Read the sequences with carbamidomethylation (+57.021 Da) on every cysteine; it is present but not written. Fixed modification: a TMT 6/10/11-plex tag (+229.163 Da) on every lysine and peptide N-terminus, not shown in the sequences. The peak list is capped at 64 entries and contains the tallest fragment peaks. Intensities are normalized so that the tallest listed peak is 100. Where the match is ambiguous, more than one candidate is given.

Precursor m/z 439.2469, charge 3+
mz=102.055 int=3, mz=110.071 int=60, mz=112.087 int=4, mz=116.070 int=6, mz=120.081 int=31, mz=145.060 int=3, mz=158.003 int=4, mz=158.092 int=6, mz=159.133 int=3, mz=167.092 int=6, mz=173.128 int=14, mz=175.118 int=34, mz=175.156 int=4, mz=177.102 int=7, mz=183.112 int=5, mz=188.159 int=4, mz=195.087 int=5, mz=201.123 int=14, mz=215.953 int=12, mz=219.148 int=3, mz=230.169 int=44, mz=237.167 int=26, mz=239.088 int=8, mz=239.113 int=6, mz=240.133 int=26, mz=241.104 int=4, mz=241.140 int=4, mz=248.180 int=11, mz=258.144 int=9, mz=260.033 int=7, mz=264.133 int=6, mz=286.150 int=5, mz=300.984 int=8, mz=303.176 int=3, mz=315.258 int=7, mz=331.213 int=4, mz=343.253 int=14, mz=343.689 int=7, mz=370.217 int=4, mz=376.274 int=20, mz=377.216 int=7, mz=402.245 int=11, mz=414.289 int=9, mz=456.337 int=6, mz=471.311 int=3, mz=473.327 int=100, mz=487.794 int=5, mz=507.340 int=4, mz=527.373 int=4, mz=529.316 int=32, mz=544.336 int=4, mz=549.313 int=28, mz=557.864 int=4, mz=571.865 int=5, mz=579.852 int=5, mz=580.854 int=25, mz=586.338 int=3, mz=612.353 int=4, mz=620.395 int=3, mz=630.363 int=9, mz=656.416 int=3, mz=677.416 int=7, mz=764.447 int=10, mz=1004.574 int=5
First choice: LADTHFVQR (99%)
PTMs: only the fixed ones
Molecular formula: C56[13C]4H95N16[15N]O16
Monoisotopic mass: 1314.7247 Da
Share of listed intensity explained: 41%
Backbone bonds with an ion: 8 of 8
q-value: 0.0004
Neutral mass: 1314.719 Da
Order not fixed by the main ion series: none
Annotation:
| m/z | ion |
|---|---|
| 110.071 | Imm-H |
| 112.087 | Imm-R-NH3 |
| 120.081 | Imm-F |
| 158.092 | y1-NH3+ |
| 175.118 | y1+ |
| 230.169 | cleaved tag |
| 286.150 | y2-NH3+ |
| 303.176 | y2+ |
| 315.258 | a1+ |
| 343.253 | b1+ |
| 343.689 | y5++ |
| 402.245 | y3+ |
| 414.289 | b2+ |
| 529.316 | b3+ |
| 549.313 | y4+ |
| 612.353 | b4-H2O+ |
| 630.363 | b4+ |

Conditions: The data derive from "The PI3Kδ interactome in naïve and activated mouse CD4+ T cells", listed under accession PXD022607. In terms of species, the sample is from Mus musculus. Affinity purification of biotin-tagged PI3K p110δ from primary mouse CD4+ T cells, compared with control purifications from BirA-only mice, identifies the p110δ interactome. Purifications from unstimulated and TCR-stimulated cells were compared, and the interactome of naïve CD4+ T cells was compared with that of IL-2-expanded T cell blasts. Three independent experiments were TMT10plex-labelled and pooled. The sample: material: CD4+ T cell blasts; extract: streptavidin affinity purification; mixed: p110δ-AviTag vs control pull-down, unstimulated vs TCR-stimulated. Digest: trypsin. Acquired on Q Exactive Plus with HCD.